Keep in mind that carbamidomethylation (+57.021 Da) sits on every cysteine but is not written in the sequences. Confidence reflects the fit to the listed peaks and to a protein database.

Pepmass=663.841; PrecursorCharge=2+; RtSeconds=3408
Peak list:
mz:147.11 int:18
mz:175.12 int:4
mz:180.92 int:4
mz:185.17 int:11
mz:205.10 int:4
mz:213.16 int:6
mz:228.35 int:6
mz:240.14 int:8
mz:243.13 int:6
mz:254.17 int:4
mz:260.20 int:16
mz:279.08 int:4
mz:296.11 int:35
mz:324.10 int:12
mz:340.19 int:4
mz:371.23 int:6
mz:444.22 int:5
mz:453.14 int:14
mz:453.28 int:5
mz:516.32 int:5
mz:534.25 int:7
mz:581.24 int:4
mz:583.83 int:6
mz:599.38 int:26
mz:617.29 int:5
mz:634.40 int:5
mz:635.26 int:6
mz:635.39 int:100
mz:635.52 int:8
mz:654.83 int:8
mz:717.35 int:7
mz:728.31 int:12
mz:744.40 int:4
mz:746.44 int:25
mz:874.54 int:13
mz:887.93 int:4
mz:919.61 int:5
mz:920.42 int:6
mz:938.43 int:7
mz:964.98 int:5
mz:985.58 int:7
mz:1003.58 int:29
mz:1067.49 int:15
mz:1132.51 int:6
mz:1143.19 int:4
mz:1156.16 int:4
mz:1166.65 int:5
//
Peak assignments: [(147.11, "y1 +K"), (260.20, "y2 +L"), (599.38, "y5 +PLE"), (746.44, "y6 +F"), (874.54, "y7 +K"), (1003.58, "y8 +E"), (1166.65, "y9 +Y"), (583.83, "y9²⁺"), (324.10, "b2 +CY"), (453.14, "b3 +E"), (581.24, "b4 +K"), (728.31, "b5 +F"), (938.43, "b7 +PL"), (1067.49, "b8 +E"), (534.25, "b8²⁺"), (371.23, "y3-H2O"), (985.58, "y8-H2O"), (920.42, "b7-H2O"), (296.11, "a2"), (654.83, "p-H2O²⁺"), (243.13, "internal LE"), (340.19, "internal PLE")]
Ranked matches:
1) CYEKFPLELK	near certain
Modifications: only the fixed ones
Molecular formula: C62H95N13O17S
Theoretical neutral mass: 1325.6690 Da
Explained intensity: 55%
Bonds covered: 8 of 9
Protein's organism: Mus musculus
Precursor neutral mass: 1325.667 Da
Residues whose order the peaks leave open: P6-L7

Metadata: Organism: Mus musculus. Enzyme used for proteolysis: trypsin. These are HCD spectra acquired on Orbitrap Exploris 480.